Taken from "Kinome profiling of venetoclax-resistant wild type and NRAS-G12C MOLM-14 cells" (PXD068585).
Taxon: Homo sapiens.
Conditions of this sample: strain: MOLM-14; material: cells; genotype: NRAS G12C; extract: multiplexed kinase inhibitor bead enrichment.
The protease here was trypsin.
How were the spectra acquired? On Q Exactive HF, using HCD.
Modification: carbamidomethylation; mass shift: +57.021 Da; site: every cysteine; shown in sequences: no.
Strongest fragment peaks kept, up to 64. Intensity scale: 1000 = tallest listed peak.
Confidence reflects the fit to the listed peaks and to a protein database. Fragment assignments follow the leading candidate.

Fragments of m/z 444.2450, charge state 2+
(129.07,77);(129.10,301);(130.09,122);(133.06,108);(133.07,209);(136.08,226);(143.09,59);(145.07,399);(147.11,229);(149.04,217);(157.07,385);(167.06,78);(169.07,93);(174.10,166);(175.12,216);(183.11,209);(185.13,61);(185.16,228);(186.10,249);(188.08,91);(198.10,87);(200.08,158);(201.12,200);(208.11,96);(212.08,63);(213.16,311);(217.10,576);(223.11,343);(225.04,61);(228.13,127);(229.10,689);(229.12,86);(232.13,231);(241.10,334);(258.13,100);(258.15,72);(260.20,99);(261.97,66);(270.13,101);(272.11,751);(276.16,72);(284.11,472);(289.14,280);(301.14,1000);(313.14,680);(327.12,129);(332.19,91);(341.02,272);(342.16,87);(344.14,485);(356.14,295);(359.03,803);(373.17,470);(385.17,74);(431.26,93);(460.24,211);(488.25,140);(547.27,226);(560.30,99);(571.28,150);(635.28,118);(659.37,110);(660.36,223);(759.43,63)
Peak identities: 147.11: y1 +K, 276.16: y2 +E, 460.24: y4 +PS, 547.27: y5 +S, 660.36: y6 +L, 759.43: y7 +V, 129.07: b2 +GA, 228.13: b3 +V, 129.10: y1-H2O, 130.09: y1-NH3, 258.15: y2-H2O
Peptide candidates:
* GAVLSPSEK (confidence 0.90)
Modifications: none; Elemental formula: C38H66N10O14; Theoretical neutral mass: 886.4760 Da; Explained intensity: 12%; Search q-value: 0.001; Protein: Interleukin-1 receptor-associated kinase 3 (IRAK3, Q9Y616); Residues: 106-114; Protein's organism: Homo sapiens; Precursor neutral mass: 886.475 Da; Termini: one end was not made by the enzyme